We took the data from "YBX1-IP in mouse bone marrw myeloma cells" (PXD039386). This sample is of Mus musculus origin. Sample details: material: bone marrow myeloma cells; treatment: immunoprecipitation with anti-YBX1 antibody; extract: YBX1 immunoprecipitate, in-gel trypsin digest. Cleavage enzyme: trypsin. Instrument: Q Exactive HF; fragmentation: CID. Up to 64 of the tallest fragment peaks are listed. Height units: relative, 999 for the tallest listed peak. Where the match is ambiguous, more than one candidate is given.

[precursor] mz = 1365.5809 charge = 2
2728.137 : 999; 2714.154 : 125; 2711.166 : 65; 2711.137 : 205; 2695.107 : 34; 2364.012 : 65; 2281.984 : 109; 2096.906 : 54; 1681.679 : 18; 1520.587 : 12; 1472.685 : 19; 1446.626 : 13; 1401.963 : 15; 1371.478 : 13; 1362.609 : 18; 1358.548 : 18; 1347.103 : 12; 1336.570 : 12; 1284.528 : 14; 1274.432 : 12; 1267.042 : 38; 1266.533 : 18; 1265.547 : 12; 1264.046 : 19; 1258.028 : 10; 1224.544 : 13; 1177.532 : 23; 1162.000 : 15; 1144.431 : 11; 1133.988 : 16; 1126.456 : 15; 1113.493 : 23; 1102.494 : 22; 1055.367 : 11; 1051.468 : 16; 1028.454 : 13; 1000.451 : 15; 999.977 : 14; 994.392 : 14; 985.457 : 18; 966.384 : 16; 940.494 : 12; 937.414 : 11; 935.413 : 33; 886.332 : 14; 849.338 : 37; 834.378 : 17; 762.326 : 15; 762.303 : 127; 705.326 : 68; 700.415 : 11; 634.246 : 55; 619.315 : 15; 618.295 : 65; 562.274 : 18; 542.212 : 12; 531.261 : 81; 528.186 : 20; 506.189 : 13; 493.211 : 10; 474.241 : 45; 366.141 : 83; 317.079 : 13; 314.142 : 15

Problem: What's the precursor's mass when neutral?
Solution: The value is 2729.147 Da, the product of (m/z − 1.00728) and 2.

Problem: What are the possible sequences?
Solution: (-17.03)-QSSYGQQSYNNQGQQNTESSGGQGGR
ID confidence: confident

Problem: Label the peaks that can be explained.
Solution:
762.303 b7
2281.984 y22
531.261 y6
705.326 y8
618.295 y7
634.246 b6
2096.906 y20
474.241 y5
1267.042 y24++ M+1
849.338 b8
935.413 y10
1177.532 y12
1266.533 y24++
1681.679 b15
1362.609 y14
834.378 y9
1126.456 b10
994.392 b9-H2O
506.189 b5
1258.028 y24-NH3++

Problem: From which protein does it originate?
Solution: TAF15 RNA polymerase II, TATA box binding protein (TBP)-associated factor (Taf15, Q8BQ46), residues 75 to 100; it is shared, with other genes numbering 1.

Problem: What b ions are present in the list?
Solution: b5, b6, b7, b8, b10 and b15.

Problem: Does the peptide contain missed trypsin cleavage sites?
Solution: No.